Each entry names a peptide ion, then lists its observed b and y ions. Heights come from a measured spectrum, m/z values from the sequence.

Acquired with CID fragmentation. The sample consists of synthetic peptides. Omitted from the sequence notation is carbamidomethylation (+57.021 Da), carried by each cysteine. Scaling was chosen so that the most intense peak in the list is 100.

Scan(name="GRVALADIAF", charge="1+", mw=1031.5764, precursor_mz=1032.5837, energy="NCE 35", mz=[384.235, 497.319, 568.357, 683.383, 796.468, 867.505], i=[1, 2, 5, 100, 6, 13], ann=["b4", "b5", "b6", "b7", "b8", "b9"])

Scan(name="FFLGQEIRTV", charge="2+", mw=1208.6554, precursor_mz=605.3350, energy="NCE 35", mz=[219.134, 295.144, 373.214, 375.235, 401.725, 408.228, 458.267, 465.250, 488.319, 496.272, 531.801, 546.795, 593.308, 617.362, 722.351, 745.420, 802.442, 835.435, 915.526, 991.536, 1062.594, 1092.584], i=[11, 74, 4, 61, 2, 22, 35, 11, 41, 20, 9, 43, 16, 42, 16, 24, 98, 26, 100, 25, 3, 2], ann=["y2", "b2", "y6^2", "y3", "y7^2", "b3", "y8^2", "b4", "y4", "b8^2", "y9^2", "b9^2", "b5", "y5", "b6", "y6", "y7", "b7", "y8", "b8", "y9", "b9"])

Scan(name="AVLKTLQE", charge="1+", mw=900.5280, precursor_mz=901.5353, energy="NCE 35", mz=[284.197, 412.292, 490.251, 513.340, 618.346, 626.424, 731.430, 754.482, 830.498], i=[3, 16, 2, 29, 31, 69, 49, 100, 3], ann=["b3", "b4", "y4", "b5", "y5", "b6", "y6", "b7", "y7"])

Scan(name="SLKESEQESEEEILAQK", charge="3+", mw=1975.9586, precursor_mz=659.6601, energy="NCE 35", mz=[201.123, 275.171, 329.218, 337.671, 346.208, 351.213, 401.701, 415.735, 458.261, 459.293, 466.222, 480.256, 509.738, 523.772, 545.293, 572.377, 574.259, 588.293, 638.781, 652.322, 674.336, 701.419, 703.302, 716.844, 759.844, 802.394, 816.386, 824.881, 830.462, 851.905, 888.929, 915.934, 931.437, 945.471, 959.504, 1018.469, 1046.536, 1147.511, 1175.579, 1405.597], i=[2, 12, 11, 2, 64, 1, 5, 4, 4, 42, 9, 1, 7, 5, 5, 25, 20, 7, 17, 4, 5, 15, 36, 3, 56, 14, 100, 10, 21, 54, 31, 39, 10, 3, 8, 4, 7, 4, 1, 1], ann=["b2", "y2", "b3", "b6^2", "y3", "y6^2", "b7^2", "y7^2", "b4", "y4", "b8^2", "y8^2", "b9^2", "y9^2", "b5", "y5", "b10^2", "y10^2", "b11^2", "y11^2", "b6", "y6", "b12^2", "y12^2", "b13^2", "b7", "b14^2", "y14^2", "y7", "b15^2", "y15^2", "b16^2", "b8", "y16^2", "y8", "b9", "y9", "b10", "y10", "b12"])

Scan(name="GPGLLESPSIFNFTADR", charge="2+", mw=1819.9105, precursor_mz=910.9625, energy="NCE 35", mz=[325.187, 361.183, 438.271, 462.231, 492.251, 567.314, 584.293, 609.299, 627.809, 654.346, 723.342, 748.873, 751.398, 838.430, 870.410, 882.452, 951.515, 983.495, 1070.526, 1098.583, 1167.579, 1212.626, 1254.611, 1359.694, 1383.654, 1460.742, 1496.738, 1646.806, 1666.844], i=[3, 2, 8, 5, 1, 9, 2, 6, 2, 10, 9, 2, 1, 2, 23, 2, 5, 5, 6, 3, 100, 1, 67, 2, 39, 1, 21, 3, 1], ann=["b4", "y3", "b5", "y4", "y8^2", "b6", "y10^2", "y5", "y11^2", "b7", "y6", "y13^2", "b8", "b9", "y7", "y16^2", "b10", "y8", "y9", "b11", "y10", "b12", "y11", "b13", "y12", "b14", "y13", "b16", "y15"])

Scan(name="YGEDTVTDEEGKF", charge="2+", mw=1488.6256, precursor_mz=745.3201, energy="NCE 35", mz=[221.092, 294.181, 350.135, 351.203, 413.185, 462.719, 465.162, 480.245, 566.209, 609.288, 635.278, 662.781, 663.788, 665.278, 724.315, 766.325, 825.362, 881.352, 924.431, 1010.395, 1025.479, 1139.438, 1140.505, 1196.459, 1269.548, 1324.554, 1326.570], i=[4, 2, 9, 14, 1, 6, 25, 13, 11, 16, 56, 6, 4, 26, 20, 8, 100, 15, 39, 9, 31, 18, 34, 14, 7, 5, 8], ann=["b2", "y2", "b3", "y3", "y7^2", "y8^2", "b4", "y4", "b5", "y5", "y11^2", "b12^2", "y12^2", "b6", "y6", "b7", "y7", "b8", "y8", "b9", "y9", "b10", "y10", "b11", "y11", "b12", "y12"])

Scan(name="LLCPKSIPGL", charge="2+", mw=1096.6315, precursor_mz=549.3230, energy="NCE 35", mz=[227.175, 286.176, 387.206, 406.739, 436.239, 455.265, 483.776, 484.259, 486.292, 492.781, 711.440, 812.470, 871.471, 966.544, 984.555], i=[2, 10, 5, 1, 20, 2, 100, 41, 4, 43, 6, 10, 6, 7, 2], ann=["b2", "y3", "b3", "b7^2", "y8^2", "b8^2", "b9^2", "b4", "y5", "y9^2", "y7", "b7", "y8", "b9", "y9"])

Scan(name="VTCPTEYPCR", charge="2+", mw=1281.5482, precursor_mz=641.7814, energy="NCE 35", mz=[201.123, 361.154, 362.658, 432.202, 458.207, 461.708, 541.723, 559.254, 592.247, 595.266, 688.297, 724.308, 825.356, 851.360, 922.409, 1082.439, 1108.444], i=[1, 7, 1, 27, 3, 4, 100, 2, 8, 23, 10, 4, 4, 13, 76, 8, 1], ann=["b2", "b3", "y5^2", "y3", "b4", "y7^2", "y8^2", "b5", "y9^2", "y4", "b6", "y5", "y6", "b7", "y7", "y8", "b9"])

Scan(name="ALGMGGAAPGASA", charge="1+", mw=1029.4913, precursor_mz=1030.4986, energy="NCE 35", mz=[402.198, 473.235, 487.233, 558.270, 601.294, 629.308, 658.315, 726.360, 783.382, 789.356, 846.377, 854.419, 941.451, 959.461], i=[64, 25, 1, 8, 18, 85, 8, 4, 20, 4, 23, 100, 47, 1], ann=["y5", "y6", "b6", "b7", "y8", "b8", "y9", "b9", "b10", "y10", "y11", "b11", "b12", "y12"])